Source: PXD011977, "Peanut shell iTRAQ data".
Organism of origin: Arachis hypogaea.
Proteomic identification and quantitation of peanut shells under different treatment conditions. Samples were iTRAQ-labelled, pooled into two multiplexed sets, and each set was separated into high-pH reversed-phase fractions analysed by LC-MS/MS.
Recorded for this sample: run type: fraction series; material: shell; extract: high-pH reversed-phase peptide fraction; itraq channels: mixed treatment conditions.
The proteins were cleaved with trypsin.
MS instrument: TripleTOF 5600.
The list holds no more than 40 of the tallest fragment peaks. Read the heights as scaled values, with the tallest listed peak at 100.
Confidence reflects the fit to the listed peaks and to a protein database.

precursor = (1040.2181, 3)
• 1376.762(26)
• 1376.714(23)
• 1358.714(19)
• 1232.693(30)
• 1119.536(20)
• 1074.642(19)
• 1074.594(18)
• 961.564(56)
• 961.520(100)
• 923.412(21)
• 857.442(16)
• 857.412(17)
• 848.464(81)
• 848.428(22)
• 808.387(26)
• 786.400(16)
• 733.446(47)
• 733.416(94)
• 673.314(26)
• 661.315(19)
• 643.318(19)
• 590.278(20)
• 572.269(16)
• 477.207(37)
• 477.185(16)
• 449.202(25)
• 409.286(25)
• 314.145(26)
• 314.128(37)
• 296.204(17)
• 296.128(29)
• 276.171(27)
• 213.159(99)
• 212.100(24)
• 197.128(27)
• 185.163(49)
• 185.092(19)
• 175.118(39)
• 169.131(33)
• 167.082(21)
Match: VLVPVPSEYLAFDPNTGSGTIIDSGTVITR [0.90]
Modified residues: none; Molecular formula: C140H224N34O46; Monoisotopic mass: 3117.6234 Da; Share of listed intensity explained: 59%; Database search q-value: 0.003; Order not shown by the fragments: V1-L2, V3-P4, V5-T16, G17-S18, G19-T20, S24-I28
What each peak is: 167.082 -> internal-PS-H2O, 169.131 -> internal-VP-CO, 175.118 -> y1, 185.092 -> internal-PS, 185.163 -> a2, 197.128 -> internal-VP, 213.159 -> b2, 276.171 -> y2, 409.286 -> b4, 590.278 -> internal-PSEYL, 661.315 -> internal-PSEYLA, 673.314 -> internal-PVPSEY, 733.416 -> y7, 848.464 -> y8, 961.520 -> y9, 1074.594 -> y10, 1232.693 -> y12, 1358.714 -> y14-H2O, 1376.714 -> y14